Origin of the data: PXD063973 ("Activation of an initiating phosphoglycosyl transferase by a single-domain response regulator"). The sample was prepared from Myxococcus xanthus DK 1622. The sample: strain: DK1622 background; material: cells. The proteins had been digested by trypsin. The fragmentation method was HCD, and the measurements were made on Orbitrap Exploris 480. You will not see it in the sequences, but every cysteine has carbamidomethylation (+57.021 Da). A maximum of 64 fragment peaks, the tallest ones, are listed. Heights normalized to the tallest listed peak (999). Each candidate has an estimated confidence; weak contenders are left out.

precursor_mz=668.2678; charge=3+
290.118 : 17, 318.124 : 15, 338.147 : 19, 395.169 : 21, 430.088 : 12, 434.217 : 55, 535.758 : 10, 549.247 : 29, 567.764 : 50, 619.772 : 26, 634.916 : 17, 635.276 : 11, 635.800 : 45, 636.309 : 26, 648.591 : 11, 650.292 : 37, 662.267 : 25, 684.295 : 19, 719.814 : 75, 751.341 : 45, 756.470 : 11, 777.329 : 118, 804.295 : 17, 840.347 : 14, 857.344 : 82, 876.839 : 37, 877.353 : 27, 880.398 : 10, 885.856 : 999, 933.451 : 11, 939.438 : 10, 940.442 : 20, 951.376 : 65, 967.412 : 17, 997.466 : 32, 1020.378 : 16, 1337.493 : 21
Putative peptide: TMGCDAERDSETTDVCR
Probability correct: 0.99
Mods: only the fixed ones; Mass error: -0.5 ppm; Explained intensity: 81%; Bonds covered: 12 of 16; Protein: UDP-N-acetylglucosamine 1-carboxyvinyltransferase (murA, Q1D2Q7); Neutral mass: 2001.782 Da
Explained peaks: y3 434.217, y4 549.247, y5 650.292, y6 751.341, y8 967.412, y10++ 619.772, y11++ 684.295, y12++ 719.814, y13++ 777.329, y14++ 857.344, y15++ 885.856, y16++ 951.376, b3 290.118, y2-NH3 318.124, y15-H2O++ 876.839, y15-NH3++ 877.353, prec-H2O+++ 662.267